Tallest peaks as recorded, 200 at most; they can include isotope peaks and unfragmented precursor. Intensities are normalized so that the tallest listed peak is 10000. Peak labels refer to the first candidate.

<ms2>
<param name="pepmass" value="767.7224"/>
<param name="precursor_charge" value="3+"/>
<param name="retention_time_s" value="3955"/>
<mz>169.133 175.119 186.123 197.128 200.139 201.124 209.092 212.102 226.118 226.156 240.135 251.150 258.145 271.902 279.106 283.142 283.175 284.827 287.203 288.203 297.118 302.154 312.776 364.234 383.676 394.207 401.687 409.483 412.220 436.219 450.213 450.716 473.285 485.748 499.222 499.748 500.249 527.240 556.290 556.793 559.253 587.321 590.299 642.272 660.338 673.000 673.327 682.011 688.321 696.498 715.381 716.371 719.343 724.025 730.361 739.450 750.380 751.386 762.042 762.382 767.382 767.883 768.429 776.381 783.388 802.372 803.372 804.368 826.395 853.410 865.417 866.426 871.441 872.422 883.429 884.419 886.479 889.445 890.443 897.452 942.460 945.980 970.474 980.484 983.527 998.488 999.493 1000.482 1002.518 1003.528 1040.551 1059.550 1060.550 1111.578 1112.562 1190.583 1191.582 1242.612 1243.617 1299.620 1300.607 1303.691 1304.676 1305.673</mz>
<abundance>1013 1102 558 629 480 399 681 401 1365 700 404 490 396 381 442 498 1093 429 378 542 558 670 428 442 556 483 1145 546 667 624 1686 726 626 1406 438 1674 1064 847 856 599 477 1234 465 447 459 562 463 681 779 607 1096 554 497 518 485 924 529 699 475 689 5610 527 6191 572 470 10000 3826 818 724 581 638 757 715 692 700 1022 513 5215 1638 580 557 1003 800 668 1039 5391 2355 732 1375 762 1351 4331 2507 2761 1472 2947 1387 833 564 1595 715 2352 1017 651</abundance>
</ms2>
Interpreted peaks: [(175.119, "y1"), (288.203, "y2"), (473.285, "y4"), (587.321, "y5"), (715.381, "y6"), (889.445, "y8"), (1002.518, "y9"), (1059.550, "y10"), (1190.583, "y11"), (1303.691, "y12"), (688.321, "b6"), (802.372, "b7"), (401.687, "b7++"), (450.213, "b8++"), (998.488, "b9"), (499.748, "b9++"), (1111.578, "b10"), (556.290, "b10++"), (1242.612, "b11"), (1299.620, "b12"), (750.380, "b14++"), (871.441, "y8-H2O"), (872.422, "y8-NH3"), (436.219, "y8-H2O++"), (980.484, "b9-H2O"), (762.042, "prec-NH3+++"), (169.133, "int. PV-CO"), (197.128, "int. PV"), (201.124, "int. LS"), (212.102, "int. NP"), (240.135, "int. GLS-H2O"), (258.145, "int. GLS"), (302.154, "int. IMG"), (450.716, "b8++ 13C"), (500.249, "b9++ 13C"), (556.793, "b10++ 13C"), (762.382, "prec-NH3+++ 13C"), (803.372, "b7 13C"), (804.368, "b7 13C2"), (890.443, "y8 13C"), (999.493, "b9 13C"), (1003.528, "y9 13C"), (1060.550, "y10 13C"), (1191.582, "y11 13C"), (1243.617, "b11 13C")]
Putative IDs:
1. (ac)-STARTENPVIMGLSSQNGQLR - 0.99
Modifications: acetylation on the N-terminus; Chemical formula: C94H161N31O34S; Calculated monoisotopic mass: 2300.1543 Da; Precursor error: -3.9 ppm; Bonds covered: 14 of 20; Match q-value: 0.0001; Source protein: Probable ATP-dependent RNA helicase DDX6 (Ddx6, P54823); Residues: 2-22; Order taken from the database: S1-E6, G18-Q19

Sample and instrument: Sample organism: Mus musculus. Sample conditions: strain: NRAS-mutated mouse melanoma cells; material: cultured melanoma cells; medium: HAM F-12 with 10% fetal bovine serum; extract: anti-ARAF immunoprecipitation, on-bead tryptic digest. The peptides come from proteins digested with trypsin. Run on Q Exactive HF-X, fragmented with HCD.